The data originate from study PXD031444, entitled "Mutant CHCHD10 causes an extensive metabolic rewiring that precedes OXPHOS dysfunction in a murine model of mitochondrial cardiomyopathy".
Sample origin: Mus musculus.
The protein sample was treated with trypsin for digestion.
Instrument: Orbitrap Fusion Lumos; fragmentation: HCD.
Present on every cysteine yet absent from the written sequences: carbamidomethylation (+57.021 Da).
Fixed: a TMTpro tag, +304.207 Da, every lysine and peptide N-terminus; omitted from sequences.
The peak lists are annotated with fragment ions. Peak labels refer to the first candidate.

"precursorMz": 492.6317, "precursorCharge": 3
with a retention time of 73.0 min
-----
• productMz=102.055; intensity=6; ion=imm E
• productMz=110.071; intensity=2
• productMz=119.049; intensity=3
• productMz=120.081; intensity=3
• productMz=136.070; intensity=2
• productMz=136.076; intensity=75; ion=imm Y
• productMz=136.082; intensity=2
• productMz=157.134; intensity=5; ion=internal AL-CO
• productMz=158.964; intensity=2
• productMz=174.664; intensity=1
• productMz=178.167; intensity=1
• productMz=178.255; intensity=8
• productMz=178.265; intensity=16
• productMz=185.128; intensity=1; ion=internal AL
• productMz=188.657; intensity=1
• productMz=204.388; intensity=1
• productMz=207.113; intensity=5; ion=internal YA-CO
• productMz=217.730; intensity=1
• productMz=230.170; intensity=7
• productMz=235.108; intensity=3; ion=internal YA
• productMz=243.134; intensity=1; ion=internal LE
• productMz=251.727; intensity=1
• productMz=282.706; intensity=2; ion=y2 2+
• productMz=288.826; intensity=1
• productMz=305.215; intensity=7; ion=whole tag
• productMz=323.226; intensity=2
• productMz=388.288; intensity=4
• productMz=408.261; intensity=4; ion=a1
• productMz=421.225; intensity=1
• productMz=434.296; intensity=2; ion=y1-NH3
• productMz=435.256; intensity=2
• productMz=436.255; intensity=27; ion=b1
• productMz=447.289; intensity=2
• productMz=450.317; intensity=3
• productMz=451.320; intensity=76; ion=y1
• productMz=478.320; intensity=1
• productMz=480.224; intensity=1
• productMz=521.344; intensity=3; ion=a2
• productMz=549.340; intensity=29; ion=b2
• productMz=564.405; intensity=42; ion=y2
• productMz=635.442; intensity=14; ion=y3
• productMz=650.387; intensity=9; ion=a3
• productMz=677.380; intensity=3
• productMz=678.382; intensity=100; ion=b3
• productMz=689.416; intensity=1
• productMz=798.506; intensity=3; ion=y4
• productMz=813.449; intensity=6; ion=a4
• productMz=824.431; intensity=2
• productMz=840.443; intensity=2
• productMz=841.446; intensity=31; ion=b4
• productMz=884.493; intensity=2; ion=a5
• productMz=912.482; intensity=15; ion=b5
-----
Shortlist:
1. MLEYALK (99%)
Modifications: only the fixed ones | Elemental formula: C56[13C]14H116N10[15N]4O17S | Calculated monoisotopic mass: 1474.8715 Da | Mass error: +1.2 ppm | Bond coverage: 6 of 6 | Observed mass: 1474.873 Da | Order not fixed by the main ion series: none